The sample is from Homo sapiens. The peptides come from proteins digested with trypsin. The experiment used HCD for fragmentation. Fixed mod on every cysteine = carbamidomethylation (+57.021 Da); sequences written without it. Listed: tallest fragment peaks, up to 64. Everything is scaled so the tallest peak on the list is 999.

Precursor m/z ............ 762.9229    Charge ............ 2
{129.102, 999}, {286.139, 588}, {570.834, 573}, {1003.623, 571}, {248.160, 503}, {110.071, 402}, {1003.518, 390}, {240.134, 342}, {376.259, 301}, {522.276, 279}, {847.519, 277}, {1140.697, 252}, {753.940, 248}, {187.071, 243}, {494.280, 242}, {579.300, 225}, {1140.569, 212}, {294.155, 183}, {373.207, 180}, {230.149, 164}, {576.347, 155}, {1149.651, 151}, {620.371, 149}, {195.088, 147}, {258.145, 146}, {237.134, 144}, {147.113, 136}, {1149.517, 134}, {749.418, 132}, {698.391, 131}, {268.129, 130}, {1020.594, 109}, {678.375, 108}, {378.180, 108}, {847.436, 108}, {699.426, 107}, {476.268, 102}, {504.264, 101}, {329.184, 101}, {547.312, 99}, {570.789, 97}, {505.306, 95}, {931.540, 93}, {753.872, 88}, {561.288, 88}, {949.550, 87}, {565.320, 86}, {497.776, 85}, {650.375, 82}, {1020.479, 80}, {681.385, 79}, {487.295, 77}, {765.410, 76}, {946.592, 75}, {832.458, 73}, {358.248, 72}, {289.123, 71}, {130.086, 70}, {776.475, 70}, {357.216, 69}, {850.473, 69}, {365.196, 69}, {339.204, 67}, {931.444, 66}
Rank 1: EGVVHGVATVAEKTK - near certain, 99%
Chemical formula: C66H113N19O22
Precursor mass error: +0.3 ppm
Explained intensity: 44%
Precursor neutral mass: 1523.831 Da
Residues whose order the peaks leave open: V4-H5, G6-V10
Fragment annotation: immonium H 110.071, y1-H2O 129.102, y1-NH3 130.086, y1 147.113, b2 187.071, y2-H2O 230.149, y2 248.160, a3 258.145, b3-H2O 268.129, b3 286.139, internal VHG 294.155, internal AEK 329.184, y3-H2O 358.248, internal HGVA 365.196, y3 376.259, y4-H2O 487.295, b5-H2O 504.264, y4 505.306, b5 522.276, b6-H2O 561.288, y5 576.347, y14++ 698.391